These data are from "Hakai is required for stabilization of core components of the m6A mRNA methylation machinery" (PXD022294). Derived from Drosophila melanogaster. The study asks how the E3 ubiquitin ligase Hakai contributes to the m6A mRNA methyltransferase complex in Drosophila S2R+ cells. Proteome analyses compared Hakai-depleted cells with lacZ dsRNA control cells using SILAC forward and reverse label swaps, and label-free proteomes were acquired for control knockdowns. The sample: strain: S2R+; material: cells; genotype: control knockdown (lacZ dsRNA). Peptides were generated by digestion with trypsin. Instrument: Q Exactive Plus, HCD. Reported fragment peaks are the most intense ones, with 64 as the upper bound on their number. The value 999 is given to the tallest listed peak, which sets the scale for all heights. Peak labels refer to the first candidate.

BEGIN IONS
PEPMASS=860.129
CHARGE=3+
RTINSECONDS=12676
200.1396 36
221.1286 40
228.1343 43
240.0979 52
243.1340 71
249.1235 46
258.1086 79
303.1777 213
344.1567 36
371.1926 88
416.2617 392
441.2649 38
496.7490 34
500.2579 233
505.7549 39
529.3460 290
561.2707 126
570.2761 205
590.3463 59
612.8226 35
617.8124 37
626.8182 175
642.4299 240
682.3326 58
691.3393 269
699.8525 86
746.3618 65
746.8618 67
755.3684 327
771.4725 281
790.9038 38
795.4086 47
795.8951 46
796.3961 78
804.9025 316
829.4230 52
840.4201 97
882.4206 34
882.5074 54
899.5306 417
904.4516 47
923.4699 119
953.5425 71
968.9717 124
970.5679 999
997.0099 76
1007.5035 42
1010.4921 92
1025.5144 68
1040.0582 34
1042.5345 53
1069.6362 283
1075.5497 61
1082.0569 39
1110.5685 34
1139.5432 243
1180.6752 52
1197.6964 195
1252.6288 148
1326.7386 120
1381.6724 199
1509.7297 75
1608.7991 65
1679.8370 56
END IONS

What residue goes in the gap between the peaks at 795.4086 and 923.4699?
They sit 128.0613 apart, and that matches glutamine (Q) (residue mass 128.0586).

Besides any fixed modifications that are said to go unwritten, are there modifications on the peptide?
No, none to report.

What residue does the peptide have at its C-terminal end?
The residue is arginine (R).

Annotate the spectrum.
970.57 is y8; 899.53 is y7; 416.26 is y3; 755.37 is b14²⁺; 804.90 is b15²⁺; 529.35 is y4; 1069.64 is y9; 771.47 is y6; 691.34 is b13²⁺; 1139.54 is b11; 642.43 is y5; 500.26 is b5; 303.18 is y2; 570.28 is b11²⁺; 1381.67 is b13; 1197.70 is y10; 626.82 is b12²⁺; 1252.63 is b12; 561.27 is b11-H2O²⁺; 968.97 is b18²⁺; 1326.74 is y11; 923.47 is b9; 840.42 is b16²⁺; 371.19 is internal LEQ; 258.11 is internal EQ; 796.40 is b15-NH3²⁺; 1509.73 is b14; 953.54 is y8-NH3; 243.13 is internal EL; 1025.51 is b19²⁺; 746.86 is b14-NH3²⁺; 746.36 is b14-H2O²⁺; 1608.80 is b15; 590.35 is y10-H2O²⁺; 682.33 is b13-H2O²⁺; 1679.84 is b16; 882.51 is y7-NH3; 240.10 is internal EQ-H2O; 1180.68 is y10-NH3; 904.45 is b17²⁺; 795.41 is b8; 795.90 is b15-H2O²⁺; 228.13 is internal QV; 505.75 is b10²⁺; 1082.06 is b20²⁺; 441.26 is y7-H2O²⁺; 617.81 is b12-H2O²⁺; 344.16 is b4; 200.14 is internal QV-CO; 1040.06 is y18²⁺; 496.75 is b10-H2O²⁺

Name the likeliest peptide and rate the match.
  TGGQRPPTQSELEQVAQELLLQR, probability 90%